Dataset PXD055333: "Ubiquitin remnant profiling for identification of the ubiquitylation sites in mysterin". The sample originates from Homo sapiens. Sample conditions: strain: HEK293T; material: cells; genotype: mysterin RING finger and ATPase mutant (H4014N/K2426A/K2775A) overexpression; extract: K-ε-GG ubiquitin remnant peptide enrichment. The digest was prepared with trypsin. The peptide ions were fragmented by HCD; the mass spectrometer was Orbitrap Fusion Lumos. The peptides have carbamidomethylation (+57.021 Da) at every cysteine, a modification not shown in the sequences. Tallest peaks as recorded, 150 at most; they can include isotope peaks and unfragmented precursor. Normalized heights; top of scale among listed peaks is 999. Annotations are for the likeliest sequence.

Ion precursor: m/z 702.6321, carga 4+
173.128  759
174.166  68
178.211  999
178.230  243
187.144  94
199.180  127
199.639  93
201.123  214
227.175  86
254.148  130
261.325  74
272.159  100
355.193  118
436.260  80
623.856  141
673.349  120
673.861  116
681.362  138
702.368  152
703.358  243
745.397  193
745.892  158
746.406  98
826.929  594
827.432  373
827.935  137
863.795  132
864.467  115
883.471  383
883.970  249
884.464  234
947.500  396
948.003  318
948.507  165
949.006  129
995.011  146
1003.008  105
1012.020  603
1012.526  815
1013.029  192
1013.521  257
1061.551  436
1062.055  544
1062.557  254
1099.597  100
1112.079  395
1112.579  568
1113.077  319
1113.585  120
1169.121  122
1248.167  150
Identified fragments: 623.856 y9^2 | 681.362 y10^2 +D | 745.397 y11^2 +Q | 826.929 y12^2 +Y | 883.471 y13^2 +I | 947.500 y14^2 +Q | 1012.020 y15^2 +E | 1061.551 y16^2 +V | 1112.079 y17^2 +T | 201.123 b2 +SI | 1003.008 y15-H2O^2 | 173.128 a2 | 199.180 internal-IL-CO | 227.175 internal-IL | 254.148 internal-LGT-H2O | 272.159 internal-LGT | 827.432 y12^2 13C | 827.935 y12^2 13C2 | 883.970 y13^2 13C | 884.464 y13^2 13C2 | 948.003 y14^2 13C | 948.507 y14^2 13C2 | 949.006 y14^2 13C3 | 1012.526 y15^2 13C | 1013.029 y15^2 13C2 | 1062.055 y16^2 13C | 1062.557 y16^2 13C2 | 1112.579 y17^2 13C | 1113.077 y17^2 13C2 | 1113.585 y17^2 13C3
Top hit: SILGTLTVEQIYQDRDQFAK[+114.0429]LVR [90%]
Modified residues: a diglycine remnant of ubiquitin on K20; Precursor error: +0.6 ppm; Intensity explained: 71%; Bond coverage: 10 of 22; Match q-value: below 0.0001; Protein: Flotillin-2 (FLOT2, Q14254); Position in protein: 113-135; Measured neutral mass: 2806.499 Da